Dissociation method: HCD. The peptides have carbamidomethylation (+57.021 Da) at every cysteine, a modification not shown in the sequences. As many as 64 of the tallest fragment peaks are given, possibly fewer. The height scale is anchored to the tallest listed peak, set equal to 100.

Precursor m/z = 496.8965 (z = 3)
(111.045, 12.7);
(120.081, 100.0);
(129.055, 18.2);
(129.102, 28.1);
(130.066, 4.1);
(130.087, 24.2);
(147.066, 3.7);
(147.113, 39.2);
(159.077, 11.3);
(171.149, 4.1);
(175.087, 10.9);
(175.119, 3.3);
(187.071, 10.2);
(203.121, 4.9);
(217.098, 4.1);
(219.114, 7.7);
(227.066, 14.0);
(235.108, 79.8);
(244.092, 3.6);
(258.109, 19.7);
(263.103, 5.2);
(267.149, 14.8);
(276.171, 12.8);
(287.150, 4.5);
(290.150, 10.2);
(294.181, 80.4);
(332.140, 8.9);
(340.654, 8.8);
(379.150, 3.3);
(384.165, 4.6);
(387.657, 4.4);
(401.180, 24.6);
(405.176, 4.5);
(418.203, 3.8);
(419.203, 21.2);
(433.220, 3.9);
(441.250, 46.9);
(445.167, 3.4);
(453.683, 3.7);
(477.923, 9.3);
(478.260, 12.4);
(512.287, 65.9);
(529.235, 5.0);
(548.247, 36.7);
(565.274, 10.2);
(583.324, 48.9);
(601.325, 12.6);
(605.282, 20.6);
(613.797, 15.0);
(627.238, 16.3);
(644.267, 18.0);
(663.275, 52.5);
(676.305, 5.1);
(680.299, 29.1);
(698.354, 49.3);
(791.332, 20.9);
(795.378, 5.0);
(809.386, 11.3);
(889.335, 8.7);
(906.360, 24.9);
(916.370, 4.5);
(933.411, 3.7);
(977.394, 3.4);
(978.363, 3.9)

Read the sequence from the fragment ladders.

Precursor record: m/z 496.8965 | charge 3+ | neutral mass 1487.668 Da.

y ladder (C-terminus first), start = water + proton (19.018):
y1 147.113: +128.095 = K
y2 294.181: +147.068 = F
y3 441.250: +147.069 = F
y4 512.287: +71.037 = A
y5 583.324: +71.037 = A
y6 698.354: +115.030 = D
Remaining mass between the last y ion and MH+: 790.32 = a gap that this step does not resolve

b series, N-terminal residue first, counted from a proton (1.007):
b2 263.103: +262.096 = a gap (could be D + F, or M + M, in either order)
b3 419.203: +156.100 = R
b4 548.247: +129.044 = E
b5 663.275: +115.028 = D
b6 791.332: +128.057 = Q
b7 906.360: +115.028 = D
b8 977.394: +71.034 = A

Sequence with mass gaps: [262.096]REDQDAAFFK.

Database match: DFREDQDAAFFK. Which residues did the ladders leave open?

Gap 262.096 -> DF (262.095)
Total: 1487.668 Da calculated, 1487.668 Da from the precursor.

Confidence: 99%
Ion assignments: immonium F = 120.081, y2 = 294.181, a2 = 235.108, y4 = 512.287, b5 = 663.275, y6 = 698.354, y5 = 583.324, y3 = 441.250, y1 = 147.113, b4 = 548.247, y1-H2O = 129.102, b7 = 906.360, internal RED = 401.180, y1-NH3 = 130.087, b3 = 419.203, b6 = 791.332, y10-NH3 2+ = 605.282, internal DAA = 258.109, y10 2+ = 613.797, y2-H2O = 276.171, internal DA-CO = 159.077, y7-NH3 = 809.386, internal AAF = 290.150, internal DA = 187.071, b5 2+ = 332.140, b7-NH3 = 889.335, internal AF = 219.114, b2 = 263.103, internal REDQ = 529.235, internal DAAF = 405.176, b6-NH3 2+ = 387.657, internal FRE = 433.220, b7 2+ = 453.683, internal DQ = 244.092, b8 = 977.394, b7-NH3 2+ = 445.167